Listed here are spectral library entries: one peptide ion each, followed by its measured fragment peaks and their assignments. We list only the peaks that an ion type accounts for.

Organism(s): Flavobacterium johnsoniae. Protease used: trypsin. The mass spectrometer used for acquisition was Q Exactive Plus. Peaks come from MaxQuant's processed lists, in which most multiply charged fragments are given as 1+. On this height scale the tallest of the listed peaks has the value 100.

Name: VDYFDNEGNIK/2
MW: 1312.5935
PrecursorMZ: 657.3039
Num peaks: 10
102.06 13 immonium E
120.08 16 immonium F
129.10 26 y1-H2O
136.08 100 immonium Y
147.11 13 y1
187.11 11 a2
215.10 20 b2
431.26 15 y4
789.37 50 y7
936.44 29 y8
Confidence: firm

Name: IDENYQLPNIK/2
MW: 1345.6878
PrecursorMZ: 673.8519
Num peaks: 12
101.07 12 immonium Q
129.10 12 y1-H2O
130.09 7 y1-NH3
136.08 30 immonium Y
147.11 17 y1
201.12 12 a2
229.12 23 b2
325.19 17 int. LPN
471.29 100 y4
584.38 17 y5
712.43 10 y6
875.50 10 y7
Confidence: firm